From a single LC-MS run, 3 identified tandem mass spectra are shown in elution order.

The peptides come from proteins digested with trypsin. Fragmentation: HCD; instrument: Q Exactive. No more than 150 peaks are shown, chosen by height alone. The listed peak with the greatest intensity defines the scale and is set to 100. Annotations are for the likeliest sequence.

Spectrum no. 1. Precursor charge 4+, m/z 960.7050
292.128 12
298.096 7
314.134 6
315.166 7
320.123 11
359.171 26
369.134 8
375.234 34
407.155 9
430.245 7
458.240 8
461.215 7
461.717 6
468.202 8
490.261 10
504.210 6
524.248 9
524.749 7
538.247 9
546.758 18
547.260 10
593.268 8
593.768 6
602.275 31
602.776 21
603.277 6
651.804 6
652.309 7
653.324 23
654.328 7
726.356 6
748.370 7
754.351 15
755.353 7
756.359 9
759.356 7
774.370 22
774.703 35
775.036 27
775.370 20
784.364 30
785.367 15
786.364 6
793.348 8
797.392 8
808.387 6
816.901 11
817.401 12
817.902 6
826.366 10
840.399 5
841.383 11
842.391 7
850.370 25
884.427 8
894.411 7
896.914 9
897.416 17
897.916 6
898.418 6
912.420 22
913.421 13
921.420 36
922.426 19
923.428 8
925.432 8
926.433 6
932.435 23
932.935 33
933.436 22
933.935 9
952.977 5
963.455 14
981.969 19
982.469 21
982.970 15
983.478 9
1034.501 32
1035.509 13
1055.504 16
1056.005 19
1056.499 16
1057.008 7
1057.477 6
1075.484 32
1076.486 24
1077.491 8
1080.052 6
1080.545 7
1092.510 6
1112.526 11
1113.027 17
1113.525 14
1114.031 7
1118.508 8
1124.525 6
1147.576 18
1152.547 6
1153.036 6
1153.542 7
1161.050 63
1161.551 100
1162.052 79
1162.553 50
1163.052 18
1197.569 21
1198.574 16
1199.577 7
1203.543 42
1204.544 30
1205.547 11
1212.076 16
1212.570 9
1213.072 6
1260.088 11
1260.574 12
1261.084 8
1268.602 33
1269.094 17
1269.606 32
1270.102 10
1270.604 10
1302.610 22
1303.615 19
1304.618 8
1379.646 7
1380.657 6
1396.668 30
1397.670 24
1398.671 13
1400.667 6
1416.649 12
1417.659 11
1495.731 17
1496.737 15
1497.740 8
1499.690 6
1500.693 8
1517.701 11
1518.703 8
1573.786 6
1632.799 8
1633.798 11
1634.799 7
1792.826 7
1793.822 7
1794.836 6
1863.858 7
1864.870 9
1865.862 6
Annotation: y3 +VTR 375.234, y4 +D 490.261, y5 +Y 653.324, y6 +M 784.364, y7 +H 921.420, y7^2+ 461.215, y8 +L 1034.501, y9 +Y 1197.569, y10 +A 1268.602, y11 +Q 1396.668, y12 +V 1495.731, y12^2+ 748.370, y13 +H 1632.799, y13^2+ 816.901, y14 +C(+57.02) 1792.826, y14^2+ 896.914, y15 +A 1863.858, y15^2+ 932.435, y16^2+ +V 981.969, y17^2+ +F 1055.504, y18^2+ +N 1112.526, y19^2+ +P 1161.050, y19^3+ 774.370, b3 +FGD 320.123, b4 +S 407.155, b5 +P 504.210, b7 +IH 754.351, b8 +S 841.383, b9 +A 912.420, b10 +Y 1075.484, b10^2+ 538.247, b11 +Q 1203.543, b11^2+ 602.275, b12 +V 1302.610, b12^2+ 651.804, b13 +N 1416.649, b14 +T 1517.701, b14^2+ 759.356, y11-NH3 1379.646, y13-NH3^2+ 808.387, y19-NH3^2+ 1152.547, y21-NH3^2+ 1260.088, b9-H2O 894.411, b10-H2O 1057.477, b11-H2O^2+ 593.268, b14-H2O 1499.690, a3 292.128, a7 726.356, a9 884.427, internal C(+57.02)H 298.096, internal VNT 315.166, internal PNF 359.171, internal AC(+57.02)H 369.134, internal PNFV 458.240, internal VAC(+57.02)H 468.202, y7^2+ M+1 461.717, b11-H2O^2+ M+1 593.768, b11^2+ M+1 602.776, b11^2+ M+2 603.277, b12^2+ M+1 652.309, y5 M+1 654.328, b7 M+1 755.353, b7 M+2 756.359, y19^3+ M+1 774.703, y19^3+ M+2 775.036, y19^3+ M+3 775.370, y6 M+1 785.367, y6 M+2 786.364, y13^2+ M+1 817.401, y13^2+ M+2 817.902, b8 M+1 842.391, y14^2+ M+1 897.416, y14^2+ M+2 897.916, y14^2+ M+3 898.418, b9 M+1 913.421, y7 M+1 922.426, y7 M+2 923.428, y15^2+ M+1 932.935, y15^2+ M+2 933.436, y15^2+ M+3 933.935, y16^2+ M+1 982.469, y16^2+ M+2 982.970, y16^2+ M+3 983.478, y8 M+1 1035.509, y17^2+ M+1 1056.005, y17^2+ M+2 1056.499, y17^2+ M+3 1057.008, b10 M+1 1076.486, b10 M+2 1077.491, y18^2+ M+1 1113.027, y18^2+ M+2 1113.525, y18^2+ M+3 1114.031, y19^2+ M+1 1161.551, y19^2+ M+2 1162.052, y19^2+ M+3 1162.553, y9 M+1 1198.574, y9 M+2 1199.577, b11 M+1 1204.544, b11 M+2 1205.547, y10 M+1 1269.606, y10 M+2 1270.604, b12 M+1 1303.615, b12 M+2 1304.618, y11-NH3 M+1 1380.657, y11 M+1 1397.670, y11 M+2 1398.671, b13 M+1 1417.659, y12 M+1 1496.737, y12 M+2 1497.740, b14-H2O M+1 1500.693, b14 M+1 1518.703, y13 M+1 1633.798, y13 M+2 1634.799, y14 M+1 1793.822, y14 M+2 1794.836, y15 M+1 1864.870, y15 M+2 1865.862
Peptide: FGDSPIHSAYQVNTPNFVAC(+57.02)HVQAYLHMYDVTR via the M+2 peak [98%]
Intensity explained: 85%; Backbone bonds with an ion: 27 of 32; Precursor neutral mass: 3838.791 Da (M+2 peak)

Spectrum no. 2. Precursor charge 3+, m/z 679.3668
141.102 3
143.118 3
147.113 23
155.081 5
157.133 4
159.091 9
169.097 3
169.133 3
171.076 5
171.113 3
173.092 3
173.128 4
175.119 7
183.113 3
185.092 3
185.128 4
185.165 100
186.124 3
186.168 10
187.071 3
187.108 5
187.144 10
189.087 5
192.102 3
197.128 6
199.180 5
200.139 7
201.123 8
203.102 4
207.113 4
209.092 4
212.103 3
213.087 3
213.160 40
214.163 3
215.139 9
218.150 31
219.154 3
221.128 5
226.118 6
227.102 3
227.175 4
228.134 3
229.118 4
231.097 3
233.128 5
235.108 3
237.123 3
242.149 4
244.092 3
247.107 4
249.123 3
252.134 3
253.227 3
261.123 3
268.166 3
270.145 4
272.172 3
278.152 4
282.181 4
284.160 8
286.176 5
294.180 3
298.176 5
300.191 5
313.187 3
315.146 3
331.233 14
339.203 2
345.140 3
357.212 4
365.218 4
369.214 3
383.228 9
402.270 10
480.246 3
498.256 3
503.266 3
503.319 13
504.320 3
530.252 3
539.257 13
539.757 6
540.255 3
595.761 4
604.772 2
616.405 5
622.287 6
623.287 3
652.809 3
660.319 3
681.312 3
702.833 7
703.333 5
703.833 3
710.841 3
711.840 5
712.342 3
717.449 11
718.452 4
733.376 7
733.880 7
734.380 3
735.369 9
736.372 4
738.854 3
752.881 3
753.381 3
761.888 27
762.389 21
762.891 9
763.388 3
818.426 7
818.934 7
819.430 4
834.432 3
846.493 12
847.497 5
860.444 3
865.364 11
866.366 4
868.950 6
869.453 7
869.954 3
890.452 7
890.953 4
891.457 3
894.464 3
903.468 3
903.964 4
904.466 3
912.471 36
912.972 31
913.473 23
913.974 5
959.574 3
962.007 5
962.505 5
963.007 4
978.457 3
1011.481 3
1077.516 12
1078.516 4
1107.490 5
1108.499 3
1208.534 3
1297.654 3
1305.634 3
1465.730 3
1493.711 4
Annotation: y1 +K 147.113, y2 +A 218.150, y3 +L 331.233, y4 +A 402.270, y5 +T 503.319, y6 +I 616.405, y7 +T 717.449, y8 +E 846.493, y9 +I 959.574, y12 +SND(+21.98) 1297.654, y14^2+ +PA 733.376, y15^2+ +G 761.888, y16^2+ +L 818.426, y17^2+ +T 868.950, y18^2+ +S 912.471, y19^2+ +V 962.007, b2 +IV 213.160, b3 +S 300.191, b11 1077.516, y2-H2O 200.139, y2-NH3 201.123, y15-H2O^2+ 752.881, y17-NH3^2+ 860.444, y18-H2O^2+ 903.468, b3-H2O 282.181, b4-H2O 383.228, a2 185.165, internal PA-CO 141.102, internal LG-CO 143.118, internal GP 155.081, internal AL-CO 157.133, internal PA 169.097, internal ST-H2O 171.076, internal LG 171.113, internal TA 173.092, internal AL 185.128, internal VS 187.108, internal TL-CO 187.144, internal ST 189.087, internal TL-H2O 197.128, internal ET-CO 203.102, internal ET-H2O 213.087, internal TL 215.139, internal GPA 226.118, internal ET 231.097, internal LGP 268.166, internal ITA 286.176, internal LGPA 339.203, internal TALA 357.212, internal TLGP 369.214, a2 M+1 186.168, b2 M+1 214.163, y2 M+1 219.154, y5 M+1 504.320, y7 M+1 718.452, y14^2+ M+1 733.880, y14^2+ M+2 734.380, y15-H2O^2+ M+1 753.381, y15^2+ M+1 762.389, y15^2+ M+2 762.891, y15^2+ M+3 763.388, y16^2+ M+1 818.934, y16^2+ M+2 819.430, y8 M+1 847.497, y17^2+ M+1 869.453, y17^2+ M+2 869.954, y18-H2O^2+ M+1 903.964, y18-H2O^2+ M+2 904.466, y18^2+ M+1 912.972, y18^2+ M+2 913.473, y18^2+ M+3 913.974, y19^2+ M+1 962.505, y19^2+ M+2 963.007, b11 M+1 1078.516
Peptide: IVSTLGPASNDIETITALAK and a sodium ion in place of a proton (+21.982 Da), position not fixed by the fragments [90%]
Precursor neutral mass: 2035.079 Da

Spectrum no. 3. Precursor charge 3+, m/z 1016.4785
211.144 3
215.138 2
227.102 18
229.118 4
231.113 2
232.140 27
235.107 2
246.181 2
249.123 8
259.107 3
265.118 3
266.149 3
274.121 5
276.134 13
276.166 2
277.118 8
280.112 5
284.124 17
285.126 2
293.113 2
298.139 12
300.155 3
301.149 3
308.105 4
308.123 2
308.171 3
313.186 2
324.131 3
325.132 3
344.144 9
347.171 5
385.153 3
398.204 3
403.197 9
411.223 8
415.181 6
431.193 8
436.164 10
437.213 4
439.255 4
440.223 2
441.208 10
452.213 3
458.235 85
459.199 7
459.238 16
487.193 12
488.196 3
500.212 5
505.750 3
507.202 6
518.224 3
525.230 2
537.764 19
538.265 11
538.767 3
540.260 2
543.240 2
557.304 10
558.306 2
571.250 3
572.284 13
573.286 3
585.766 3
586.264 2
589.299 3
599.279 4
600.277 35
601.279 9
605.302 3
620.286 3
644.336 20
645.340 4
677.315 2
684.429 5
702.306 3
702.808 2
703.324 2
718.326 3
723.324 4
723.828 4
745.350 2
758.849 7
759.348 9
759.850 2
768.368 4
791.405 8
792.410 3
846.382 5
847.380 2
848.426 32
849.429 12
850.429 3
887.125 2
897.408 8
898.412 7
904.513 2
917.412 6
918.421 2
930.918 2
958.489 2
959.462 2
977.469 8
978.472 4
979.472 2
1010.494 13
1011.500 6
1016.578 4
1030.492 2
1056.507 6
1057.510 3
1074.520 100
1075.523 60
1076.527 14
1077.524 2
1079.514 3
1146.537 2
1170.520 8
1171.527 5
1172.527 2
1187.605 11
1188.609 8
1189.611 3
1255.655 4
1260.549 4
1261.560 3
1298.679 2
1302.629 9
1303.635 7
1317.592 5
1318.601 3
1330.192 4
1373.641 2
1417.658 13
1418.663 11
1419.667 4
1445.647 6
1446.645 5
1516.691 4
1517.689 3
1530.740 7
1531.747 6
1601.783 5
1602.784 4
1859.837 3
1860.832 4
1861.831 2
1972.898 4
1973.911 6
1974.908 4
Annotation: y2 +GR 232.140, y4 +PE 458.235, y5 +V 557.304, y6 +S 644.336, y7 +F 791.405, y8 +G 848.426, y9 +E 977.469, y10 +P 1074.520, y10^2+ 537.764, y11 +L 1187.605, y12 +D 1302.629, y13 +D 1417.658, y14 +L 1530.740, y15 +A 1601.783, b2 +YE 293.113, b4 +GH 487.193, b5 +I 600.277, b7 +PA 768.368, b8 +E 897.408, b9 +L 1010.494, b9^2+ 505.750, b10 +C(+57.02) 1170.520, b10^2+ 585.766, b11 +F 1317.592, b12 +Q 1445.647, b12^2+ 723.324, b13 +A 1516.691, b13^2+ 758.849, b16 +LDD 1859.837, b17 +L 1972.898, y4-H2O 440.223, y4-NH3 441.208, y9-H2O 959.462, y10-H2O 1056.507, a2 265.118, a4 459.199, a5 572.284, internal IP 211.144, internal PE 227.102, internal LD 229.118, internal FS 235.107, internal LC(+57.02) 274.121, internal FQ 276.134, internal C(+57.02)F-CO 280.112, internal PEG 284.124, internal PAE 298.139, internal ALD 300.155, internal C(+57.02)F 308.105, internal GHI 308.171, internal QAL 313.186, internal EGH 324.131, internal LDD 344.144, internal FQA 347.171, internal IPAE 411.223, internal ALDD 415.181, internal PEGF 431.193, internal C(+57.02)FQ 436.164, internal EGHI 437.213, internal C(+57.02)FQA 507.202, internal PEGFS 518.224, internal PAELC(+57.02) 571.250, internal PAELC(+57.02)F 718.326, internal PEG M+1 285.126, y4 M+1 459.238, b4 M+1 488.196, y10^2+ M+1 538.265, y10^2+ M+2 538.767, y5 M+1 558.306, a5 M+1 573.286, b10^2+ M+1 586.264, b5 M+1 601.279, y6 M+1 645.340, b12^2+ M+1 723.828, b13^2+ M+1 759.348, b13^2+ M+2 759.850, y7 M+1 792.410, y8 M+1 849.429, y8 M+2 850.429, b8 M+1 898.412, y9 M+1 978.472, y9 M+2 979.472, b9 M+1 1011.500, y10-H2O M+1 1057.510, y10 M+1 1075.523, y10 M+2 1076.527, y10 M+3 1077.524, b10 M+1 1171.527, b10 M+2 1172.527, y11 M+1 1188.609, y11 M+2 1189.611, y12 M+1 1303.635, b11 M+1 1318.601, y13 M+1 1418.663, y13 M+2 1419.667, b12 M+1 1446.645, b13 M+1 1517.689, y14 M+1 1531.747, y15 M+1 1602.784, b16 M+1 1860.832, b16 M+2 1861.831, b17 M+1 1973.911, b17 M+2 1974.908
Peptide: YEGHIPAELC(+57.02)FQALDDLPEGFSVPEGR via the M+1 peak [99%]
Intensity explained: 86%; Backbone bonds with an ion: 21 of 26; Precursor neutral mass: 3046.414 Da (M+1 peak)